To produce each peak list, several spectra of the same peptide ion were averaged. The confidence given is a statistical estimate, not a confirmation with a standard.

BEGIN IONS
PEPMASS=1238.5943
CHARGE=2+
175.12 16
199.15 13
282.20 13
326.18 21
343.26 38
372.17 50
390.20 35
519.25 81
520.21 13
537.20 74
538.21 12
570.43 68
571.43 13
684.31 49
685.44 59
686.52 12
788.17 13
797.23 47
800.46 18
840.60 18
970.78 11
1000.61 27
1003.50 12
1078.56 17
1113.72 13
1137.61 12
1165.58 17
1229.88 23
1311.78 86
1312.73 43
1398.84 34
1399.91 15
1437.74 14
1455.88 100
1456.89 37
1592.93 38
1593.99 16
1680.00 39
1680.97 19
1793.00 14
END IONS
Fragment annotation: 175.12 (y1), 343.26 (y3), 570.43 (y5), 685.44 (y6), 800.46 (y7), 1000.61 (y9), 1113.72 (y10), 1311.78 (y12), 1398.84 (y13), 1455.88 (y14), 1592.93 (y15), 1680.00 (y16), 840.60 (y16^2), 1793.00 (y17), 970.78 (y18^2), 390.20 (b3), 537.20 (b4), 684.31 (b5), 1078.56 (b9), 1165.58 (b10), 326.18 (y3-NH3), 1437.74 (y14-H2O), 788.17 (y15-H2O^2), 372.17 (b3-H2O), 519.25 (b4-H2O), 1003.50 (b8-H2O), 1137.61 (a10), 797.23 (y15^2 or b6), 1229.88 (parent-H2O^2), 520.21 (b4-H2O 13C), 538.21 (b4 13C), 571.43 (y5 13C), 686.52 (y6 13C), 1312.73 (y12 13C), 1399.91 (y13 13C), 1456.89 (y14 13C), 1593.99 (y15 13C), 1680.97 (y16 13C)
Interpretation: (ac)-MDTFFLSHGSPTLSIDDNIPAR
Posterior probability: 99%
Formula: C109H166N28O36S | Monoisotopic mass: 2475.1740 Da | Intensity explained: 98% | Backbone bonds with an ion: 15 of 21 | Order not shown by the fragments: M1-T3, P11-T12, S14-I15, N18-I19, P20-A21

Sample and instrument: This one is from Zea mays. Peptide fragmentation: HCD. Fragments were measured at unit resolution, so match them within 0.5 m/z.